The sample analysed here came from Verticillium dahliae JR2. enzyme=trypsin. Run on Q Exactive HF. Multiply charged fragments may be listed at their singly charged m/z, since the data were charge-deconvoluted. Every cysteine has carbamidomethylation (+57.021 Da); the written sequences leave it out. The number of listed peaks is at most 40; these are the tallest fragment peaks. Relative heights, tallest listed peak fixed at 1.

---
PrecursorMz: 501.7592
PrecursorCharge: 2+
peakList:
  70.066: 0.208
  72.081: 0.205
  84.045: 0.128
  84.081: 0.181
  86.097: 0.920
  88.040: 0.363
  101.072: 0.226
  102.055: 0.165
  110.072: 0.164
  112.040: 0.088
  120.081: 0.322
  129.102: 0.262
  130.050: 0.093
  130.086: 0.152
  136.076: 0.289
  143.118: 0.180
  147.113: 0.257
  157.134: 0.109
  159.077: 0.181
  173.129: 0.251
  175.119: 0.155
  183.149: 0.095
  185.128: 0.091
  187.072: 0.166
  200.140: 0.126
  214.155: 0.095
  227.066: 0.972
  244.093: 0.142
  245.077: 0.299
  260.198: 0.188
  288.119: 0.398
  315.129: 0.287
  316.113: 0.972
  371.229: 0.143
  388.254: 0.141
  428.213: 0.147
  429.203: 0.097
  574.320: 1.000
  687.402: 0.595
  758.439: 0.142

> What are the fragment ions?
immonium Q-NH3: 84.045
immonium K-NH3: 84.081
immonium L/I: 86.097
immonium D: 88.040
immonium Q: 101.072
a1: 102.055
y1-H2O: 129.102
b1: 130.050
y1-NH3: 130.086
y1: 147.113
internal AL-CO: 157.134
internal DA-CO: 159.077
internal AL: 185.128
internal DA: 187.072
b2-H2O: 227.066
internal DQ: 244.093
b2: 245.077
y2: 260.198
a3: 288.119
internal ADQ: 315.129
b3: 316.113
y3-NH3: 371.229
y3: 388.254
internal LADQ: 428.213
b4: 429.203
y5: 574.320
y6: 687.402
y7: 758.439

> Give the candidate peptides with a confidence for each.
(+42.01)-SDALADQLK
Conf.: 0.99

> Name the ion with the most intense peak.
At m/z 574.320 the ion is y5, which denotes the last 5 residues (ADQLK), charge 1+.

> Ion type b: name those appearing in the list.
b1, b2, b3 and b4.

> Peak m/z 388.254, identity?
Peak at m/z 388.254, assigned y3: the last 3 residues (QLK), charge 1+.